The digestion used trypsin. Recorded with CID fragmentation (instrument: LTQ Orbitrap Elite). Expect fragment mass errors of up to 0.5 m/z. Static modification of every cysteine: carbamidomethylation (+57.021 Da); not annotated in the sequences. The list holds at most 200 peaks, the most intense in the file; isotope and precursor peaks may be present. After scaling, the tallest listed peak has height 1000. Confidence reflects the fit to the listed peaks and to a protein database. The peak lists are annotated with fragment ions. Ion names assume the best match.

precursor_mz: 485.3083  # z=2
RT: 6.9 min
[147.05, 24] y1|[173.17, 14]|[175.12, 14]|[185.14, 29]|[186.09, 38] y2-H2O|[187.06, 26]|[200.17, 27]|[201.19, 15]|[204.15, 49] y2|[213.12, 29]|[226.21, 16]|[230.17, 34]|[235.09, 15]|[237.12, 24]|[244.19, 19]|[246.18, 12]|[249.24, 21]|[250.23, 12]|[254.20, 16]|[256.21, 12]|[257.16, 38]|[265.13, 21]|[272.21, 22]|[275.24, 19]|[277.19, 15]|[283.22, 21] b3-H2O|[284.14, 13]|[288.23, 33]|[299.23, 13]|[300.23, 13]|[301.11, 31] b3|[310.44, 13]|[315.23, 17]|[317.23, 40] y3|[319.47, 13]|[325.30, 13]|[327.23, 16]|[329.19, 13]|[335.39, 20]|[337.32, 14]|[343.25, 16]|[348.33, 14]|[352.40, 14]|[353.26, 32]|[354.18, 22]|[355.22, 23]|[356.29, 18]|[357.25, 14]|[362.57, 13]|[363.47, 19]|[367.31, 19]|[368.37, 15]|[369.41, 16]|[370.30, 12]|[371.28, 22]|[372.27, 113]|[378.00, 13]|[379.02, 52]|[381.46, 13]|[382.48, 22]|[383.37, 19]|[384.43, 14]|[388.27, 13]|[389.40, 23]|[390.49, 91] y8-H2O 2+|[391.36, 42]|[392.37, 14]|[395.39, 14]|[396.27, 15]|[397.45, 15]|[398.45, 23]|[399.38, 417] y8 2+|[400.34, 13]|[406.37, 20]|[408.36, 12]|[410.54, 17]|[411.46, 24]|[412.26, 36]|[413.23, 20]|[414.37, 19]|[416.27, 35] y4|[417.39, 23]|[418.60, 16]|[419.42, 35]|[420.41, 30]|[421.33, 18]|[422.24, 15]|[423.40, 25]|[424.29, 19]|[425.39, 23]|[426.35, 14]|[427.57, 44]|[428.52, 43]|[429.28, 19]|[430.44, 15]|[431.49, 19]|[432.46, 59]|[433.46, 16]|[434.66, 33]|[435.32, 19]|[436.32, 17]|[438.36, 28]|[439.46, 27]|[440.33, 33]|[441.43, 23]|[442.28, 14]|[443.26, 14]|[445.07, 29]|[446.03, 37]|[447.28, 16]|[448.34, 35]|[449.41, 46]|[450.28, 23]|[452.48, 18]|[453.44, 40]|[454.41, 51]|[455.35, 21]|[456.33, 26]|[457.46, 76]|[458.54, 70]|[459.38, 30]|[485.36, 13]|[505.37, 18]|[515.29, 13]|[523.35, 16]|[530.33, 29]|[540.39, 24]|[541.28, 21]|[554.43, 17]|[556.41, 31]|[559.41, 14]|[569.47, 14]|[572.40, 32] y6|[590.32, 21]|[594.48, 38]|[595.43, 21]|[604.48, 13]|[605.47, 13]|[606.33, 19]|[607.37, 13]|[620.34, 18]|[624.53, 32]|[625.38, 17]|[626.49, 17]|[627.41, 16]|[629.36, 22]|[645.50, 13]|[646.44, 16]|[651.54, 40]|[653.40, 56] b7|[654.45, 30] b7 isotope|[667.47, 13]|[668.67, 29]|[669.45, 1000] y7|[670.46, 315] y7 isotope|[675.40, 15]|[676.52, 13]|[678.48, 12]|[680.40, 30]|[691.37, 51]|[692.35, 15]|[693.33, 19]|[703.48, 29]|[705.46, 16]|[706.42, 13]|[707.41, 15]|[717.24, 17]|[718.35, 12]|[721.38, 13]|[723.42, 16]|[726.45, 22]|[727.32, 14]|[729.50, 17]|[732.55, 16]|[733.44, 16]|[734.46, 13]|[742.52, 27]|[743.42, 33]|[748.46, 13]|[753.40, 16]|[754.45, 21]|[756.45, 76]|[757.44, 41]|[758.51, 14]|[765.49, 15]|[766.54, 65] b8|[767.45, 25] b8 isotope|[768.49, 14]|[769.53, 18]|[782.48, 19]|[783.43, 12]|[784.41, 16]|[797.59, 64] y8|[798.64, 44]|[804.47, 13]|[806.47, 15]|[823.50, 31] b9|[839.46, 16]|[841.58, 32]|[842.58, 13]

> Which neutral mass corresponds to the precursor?
Using (m/z − 1.00728) × 2, the mass is 968.602 Da.

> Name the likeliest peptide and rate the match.
TAKPGVVIGK
Certainty: 99%

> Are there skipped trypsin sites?
The peptide contains none.

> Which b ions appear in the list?
b3, b7, b8 and b9.

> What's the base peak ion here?
The ion y7 gives the peak at m/z 669.45; it corresponds to the last 7 residues (PGVVIGK), charge 1+.

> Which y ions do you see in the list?
y1, y2, y3, y4, y6, y7 and y8.